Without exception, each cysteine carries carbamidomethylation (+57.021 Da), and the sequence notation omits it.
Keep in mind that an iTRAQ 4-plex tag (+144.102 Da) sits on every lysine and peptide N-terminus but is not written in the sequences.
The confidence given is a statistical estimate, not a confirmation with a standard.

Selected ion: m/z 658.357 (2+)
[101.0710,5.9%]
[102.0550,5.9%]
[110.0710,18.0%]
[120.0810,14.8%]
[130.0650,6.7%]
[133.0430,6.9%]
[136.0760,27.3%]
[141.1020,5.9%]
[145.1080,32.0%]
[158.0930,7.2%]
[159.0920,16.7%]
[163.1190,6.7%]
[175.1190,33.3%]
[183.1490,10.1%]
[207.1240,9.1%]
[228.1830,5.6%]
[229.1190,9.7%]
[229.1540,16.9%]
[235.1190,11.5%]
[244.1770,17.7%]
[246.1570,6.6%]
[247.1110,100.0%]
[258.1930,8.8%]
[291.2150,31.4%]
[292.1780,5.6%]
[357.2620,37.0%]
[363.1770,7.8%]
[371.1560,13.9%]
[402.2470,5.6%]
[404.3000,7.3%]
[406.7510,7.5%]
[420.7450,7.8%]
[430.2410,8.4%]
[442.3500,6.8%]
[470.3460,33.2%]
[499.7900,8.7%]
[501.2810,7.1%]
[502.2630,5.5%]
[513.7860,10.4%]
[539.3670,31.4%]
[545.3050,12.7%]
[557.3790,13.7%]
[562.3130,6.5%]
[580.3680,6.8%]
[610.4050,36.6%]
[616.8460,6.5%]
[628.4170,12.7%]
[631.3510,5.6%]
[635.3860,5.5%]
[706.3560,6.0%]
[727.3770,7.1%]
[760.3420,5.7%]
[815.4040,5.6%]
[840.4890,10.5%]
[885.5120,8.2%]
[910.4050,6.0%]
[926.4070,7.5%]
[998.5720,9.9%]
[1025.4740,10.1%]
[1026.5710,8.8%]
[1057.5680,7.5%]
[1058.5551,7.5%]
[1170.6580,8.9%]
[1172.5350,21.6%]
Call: VIISAPSADAPM
Est. probability: 0.99
Competing matches: none found
PTMs: only the fixed ones | Calculated monoisotopic mass: 1314.6975 Da | Explained intensity: 40% | Cleavages seen: 7 of 11 | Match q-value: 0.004 | Neutral mass: 1314.699 Da | Cleavage: one end was not made by the enzyme | Residues the ladder does not order: P6-D9, P11-M12
Fragment annotation:
247.1110: y2
244.1770: b1
357.2620: b2
470.3460: b3
557.3790: b4
628.4170: b5
998.5720: b9
539.3670: b4-H2O
610.4050: b5-H2O
442.3500: a3
371.1560: internal PSAD
145.1080: tag ion

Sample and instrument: The analysed material came from Mus musculus. Enzyme used for proteolysis: trypsin. MS instrument: Q Exactive.